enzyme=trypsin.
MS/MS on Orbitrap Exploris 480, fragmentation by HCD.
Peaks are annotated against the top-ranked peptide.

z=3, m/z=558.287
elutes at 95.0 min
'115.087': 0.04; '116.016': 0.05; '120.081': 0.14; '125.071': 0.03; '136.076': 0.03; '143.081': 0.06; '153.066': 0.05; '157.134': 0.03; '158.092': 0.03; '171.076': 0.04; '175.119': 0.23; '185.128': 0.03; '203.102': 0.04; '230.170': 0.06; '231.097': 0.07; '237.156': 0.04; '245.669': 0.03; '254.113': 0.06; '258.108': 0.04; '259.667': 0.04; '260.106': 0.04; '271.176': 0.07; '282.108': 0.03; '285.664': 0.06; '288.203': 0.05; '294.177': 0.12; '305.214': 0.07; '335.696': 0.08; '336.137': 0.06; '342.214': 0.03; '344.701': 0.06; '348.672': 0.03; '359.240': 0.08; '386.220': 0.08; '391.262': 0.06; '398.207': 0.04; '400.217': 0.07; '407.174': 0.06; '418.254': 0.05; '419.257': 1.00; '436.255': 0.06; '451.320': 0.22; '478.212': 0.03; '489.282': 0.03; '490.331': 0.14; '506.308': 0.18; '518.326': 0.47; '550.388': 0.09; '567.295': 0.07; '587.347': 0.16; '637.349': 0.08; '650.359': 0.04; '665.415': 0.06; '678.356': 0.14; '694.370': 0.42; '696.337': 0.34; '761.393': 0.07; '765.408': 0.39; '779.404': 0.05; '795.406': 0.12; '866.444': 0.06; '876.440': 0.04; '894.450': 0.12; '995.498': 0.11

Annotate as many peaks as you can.
419.257: b1; 518.326: b2; 694.370: y6; 765.408: y7; 175.119: y1; 506.308: y4; 490.331: a2; 678.356: b3; 120.081: imm. F; 894.450: y8; 995.498: y9; 359.240: y3; 637.349: y5; 271.176: y2-NH3; 231.097: internal-TE; 761.393: b4-H2O; 305.214: whole tag; 391.262: a1; 336.137: internal-GMF; 407.174: internal-AGMF; 779.404: b4; 288.203: y2; 258.108: internal-EAG; 650.359: a3; 876.440: y8-H2O; 203.102: internal-TE-CO; 260.106: internal-VC[Carbamidomethyl]; 342.214: y3-NH3; 185.128: internal-AI; 158.092: y1-NH3; 489.282: y4-NH3; 157.134: internal-AI-CO

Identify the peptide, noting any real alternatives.
[TMTpro]-NVC[Carbamidomethyl]TEAGMFAIR, 0.99
Probably mixed in: [TMTpro]-MMEVAAADVK[TMTpro]/3 at m/z 558.31, with 451.320: y1; 550.388: y2; 567.295: b2; 665.415: y3; 696.337: b3; 795.406: b4; 866.444: b5